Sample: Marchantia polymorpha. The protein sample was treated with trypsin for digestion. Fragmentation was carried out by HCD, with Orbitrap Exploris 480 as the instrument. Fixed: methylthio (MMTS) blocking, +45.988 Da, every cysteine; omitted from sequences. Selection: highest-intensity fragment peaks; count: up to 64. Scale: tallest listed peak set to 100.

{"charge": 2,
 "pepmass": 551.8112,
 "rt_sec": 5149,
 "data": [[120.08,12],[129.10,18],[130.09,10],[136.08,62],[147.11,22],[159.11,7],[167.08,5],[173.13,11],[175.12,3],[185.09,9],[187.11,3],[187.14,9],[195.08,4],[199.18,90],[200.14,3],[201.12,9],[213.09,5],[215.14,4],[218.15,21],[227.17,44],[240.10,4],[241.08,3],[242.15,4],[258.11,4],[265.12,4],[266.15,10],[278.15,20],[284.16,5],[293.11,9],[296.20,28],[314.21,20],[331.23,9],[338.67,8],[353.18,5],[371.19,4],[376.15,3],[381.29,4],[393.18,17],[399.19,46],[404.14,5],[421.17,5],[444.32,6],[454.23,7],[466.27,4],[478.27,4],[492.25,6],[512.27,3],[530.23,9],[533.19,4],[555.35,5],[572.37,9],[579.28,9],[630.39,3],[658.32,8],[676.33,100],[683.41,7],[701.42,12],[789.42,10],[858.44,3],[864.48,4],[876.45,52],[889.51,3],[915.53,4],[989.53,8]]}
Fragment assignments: 147.11 [y1 +K], 278.15 [y2 +M], 393.18 [y3 +D], 492.25 [y4 +V], 579.28 [y5 +S], 676.33 [y6 +P], 338.67 [y6(2+)], 789.42 [y7 +L], 876.45 [y8 +S], 989.53 [y9 +L], 227.17 [b2 +LL], 314.21 [b3 +S], 129.10 [y1-18], 130.09 [y1-17], 376.15 [y3-17], 658.32 [y6-18], 858.44 [y8-18], 296.20 [b3-18], 199.18 [a2], 159.11 [int SV-28], 167.08 [int PS-18], 173.13 [int LS-28], 185.09 [int PS], 187.11 [int SV], 201.12 [int LS], 266.15 [int PSV-18], 284.16 [int PSV], 399.19 [int PSVD], 530.23 [int PSVDM]
Proposed peptide: LLSLPSVDMK
Match probability: 99%
Close rivals: none found
PTMs: none
Molecular formula: C49H87N11O15S
Calculated monoisotopic mass: 1101.6104 Da
Mass error: -2.3 ppm
Matched intensity: 70%
Backbone bonds with an ion: 9 of 9
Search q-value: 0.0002
From protein: Ig-like domain-containing protein (MARPO_0023s0068, A0A2R6XCJ3)
Precursor neutral mass: 1101.608 Da